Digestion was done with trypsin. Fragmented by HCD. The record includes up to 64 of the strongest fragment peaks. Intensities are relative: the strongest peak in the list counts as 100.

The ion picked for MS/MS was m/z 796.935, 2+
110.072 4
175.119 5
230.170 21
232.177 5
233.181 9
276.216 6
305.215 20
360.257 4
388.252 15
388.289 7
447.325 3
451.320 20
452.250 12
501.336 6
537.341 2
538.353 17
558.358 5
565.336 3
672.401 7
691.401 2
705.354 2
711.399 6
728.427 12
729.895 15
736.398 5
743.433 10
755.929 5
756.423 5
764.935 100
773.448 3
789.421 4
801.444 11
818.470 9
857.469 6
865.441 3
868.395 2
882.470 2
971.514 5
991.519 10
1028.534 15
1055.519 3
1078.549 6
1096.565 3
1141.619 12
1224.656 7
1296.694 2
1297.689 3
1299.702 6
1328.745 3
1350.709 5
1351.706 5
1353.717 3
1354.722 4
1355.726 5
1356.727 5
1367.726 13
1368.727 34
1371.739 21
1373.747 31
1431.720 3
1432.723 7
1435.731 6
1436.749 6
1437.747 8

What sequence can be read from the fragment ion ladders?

Given a precursor m/z of 796.935 and a charge of 2+, the neutral mass equals 1591.855 Da.

Beginning at water plus a proton (19.018), read the y ions from the C-terminus:
y1 451.320: +432.302 = K(+304.21)
y2 538.353: +87.033 = S
y3 728.427: +190.074 = W(+3.99)
y4 857.469: +129.042 = E
y5 971.514: +114.045 = N
y6 1028.534: +57.020 = G
y7 1141.619: +113.085 = L/I
Going from the last y ion to the whole peptide (MH+): 451.24 = M(+15.99) with the terminal +304.21

The b-ion series, read from the N-terminus, with a start of 1.007 (one proton):
b1 452.250: +451.243 = M(+15.99) with the terminal +304.21
b2 565.336: +113.086 = L/I
b4 736.398: +171.062 = possibly G + N
b5 865.441: +129.043 = E
b6 1055.519: +190.078 = W(+3.99)
Final b -> MH+ less water: 519.33 = possibly K(+304.21) + S

The sequence assigned to this spectrum is (+304.21)-M(+15.99)LGNEW(+3.99)SK(+304.21), and its computed mass is 1591.853 Da. The ladders do not distinguish L from I.

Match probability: 90%
Peaks accounted for: cleaved tag 305.22, y1+ 451.32, b1+ 452.25, b2-CH4SO+ 501.34, a2+ 537.34, y2+ 538.35, b3-CH4SO+ 558.36, b2+ 565.34, b4-CH4SO+ 672.40, y3-NH3+ 711.40, y3+ 728.43, b4+ 736.40, prec-CH4SO++ 764.94, b5-CH4SO+ 801.44, y4+ 857.47, b5+ 865.44, y5+ 971.51, b6-CH4SO+ 991.52, y6+ 1028.53, b6+ 1055.52, b7-CH4SO+ 1078.55, y7+ 1141.62